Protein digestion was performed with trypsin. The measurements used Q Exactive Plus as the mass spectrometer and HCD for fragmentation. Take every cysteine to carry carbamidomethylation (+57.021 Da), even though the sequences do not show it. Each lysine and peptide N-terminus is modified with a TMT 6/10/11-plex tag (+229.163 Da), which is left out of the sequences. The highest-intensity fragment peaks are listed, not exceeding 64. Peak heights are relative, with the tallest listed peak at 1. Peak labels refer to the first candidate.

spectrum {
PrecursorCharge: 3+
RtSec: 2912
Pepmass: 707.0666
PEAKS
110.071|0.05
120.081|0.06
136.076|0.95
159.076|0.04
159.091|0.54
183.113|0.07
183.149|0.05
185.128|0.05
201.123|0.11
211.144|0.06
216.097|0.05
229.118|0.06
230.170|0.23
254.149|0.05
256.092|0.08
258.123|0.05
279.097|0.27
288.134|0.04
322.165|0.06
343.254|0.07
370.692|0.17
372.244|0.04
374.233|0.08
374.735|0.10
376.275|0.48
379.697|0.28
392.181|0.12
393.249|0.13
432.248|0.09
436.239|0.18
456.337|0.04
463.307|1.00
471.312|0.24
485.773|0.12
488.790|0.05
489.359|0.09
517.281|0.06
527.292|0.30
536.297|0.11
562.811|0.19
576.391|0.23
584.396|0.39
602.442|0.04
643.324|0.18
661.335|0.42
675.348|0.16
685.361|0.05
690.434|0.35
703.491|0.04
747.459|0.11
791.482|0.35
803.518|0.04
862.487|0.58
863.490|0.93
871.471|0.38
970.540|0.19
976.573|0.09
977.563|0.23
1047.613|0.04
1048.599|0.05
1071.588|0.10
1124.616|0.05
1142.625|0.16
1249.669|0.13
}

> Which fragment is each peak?
  376.275 y1
  463.307 y2
  576.391 y3
  690.434 y4
  791.482 y5
  977.563 y6
  1048.599 y7
  517.281 b3
  661.335 b5
  871.471 b7
  970.540 b8
  1071.588 b9
  1142.625 b10
  643.324 b5-H2O
  1124.616 b10-H2O
  159.091 imm(W)
  230.170 cleaved tag

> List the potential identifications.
{"SAEGSPLVTAWTNISK": "99%"}

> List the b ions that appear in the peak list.
b3, b5, b7, b8, b9 and b10.

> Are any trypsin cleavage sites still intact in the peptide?
None.

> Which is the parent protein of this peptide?
histidine kinase (E8L03_18165, A0ABX6NJA9), residues 354 to 369; the same sequence is also encoded elsewhere (other genes: 1).